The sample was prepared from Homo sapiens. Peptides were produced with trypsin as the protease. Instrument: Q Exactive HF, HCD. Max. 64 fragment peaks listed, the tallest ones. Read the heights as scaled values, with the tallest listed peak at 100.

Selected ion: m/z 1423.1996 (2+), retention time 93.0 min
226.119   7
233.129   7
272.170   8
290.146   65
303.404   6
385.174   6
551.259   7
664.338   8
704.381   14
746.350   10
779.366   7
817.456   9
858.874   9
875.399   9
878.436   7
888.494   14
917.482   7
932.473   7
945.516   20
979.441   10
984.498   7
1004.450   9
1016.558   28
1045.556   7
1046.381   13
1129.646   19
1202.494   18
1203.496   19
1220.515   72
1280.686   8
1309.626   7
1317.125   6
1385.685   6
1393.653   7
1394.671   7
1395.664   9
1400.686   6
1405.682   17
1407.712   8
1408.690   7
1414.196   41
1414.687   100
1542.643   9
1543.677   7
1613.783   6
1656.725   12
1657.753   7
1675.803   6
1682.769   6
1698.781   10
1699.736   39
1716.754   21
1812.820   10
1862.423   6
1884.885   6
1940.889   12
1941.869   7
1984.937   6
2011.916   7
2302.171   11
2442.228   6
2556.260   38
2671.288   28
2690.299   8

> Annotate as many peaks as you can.
290.146 y2 +DR, 746.350 y6, 875.399 y7 +E, 1004.450 y8 +E, 1220.515 y10 +SE, 1716.754 y15, 858.874 y15++, 979.441 y18++ +GAI, 1317.125 y24++, 704.381 b6, 817.456 b7 +L, 888.494 b8 +A, 945.516 b9 +G, 1016.558 b10 +A, 1129.646 b11 +I, 2556.260 b24, 2671.288 b25 +D, 1202.494 y10-H2O, 1203.496 y10-NH3, 1699.736 y15-NH3, 1812.820 y16-NH3, 1940.889 y18-NH3, 2011.916 y19-NH3, 1414.196 precursor-H2O++, 1414.687 precursor-NH3++

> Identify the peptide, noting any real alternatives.
1. VIFWSALAGAIPLNGDSEEEANRDDR: confident, 99%

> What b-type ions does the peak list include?
b6, b7, b8, b9, b10, b11, b24 and b25.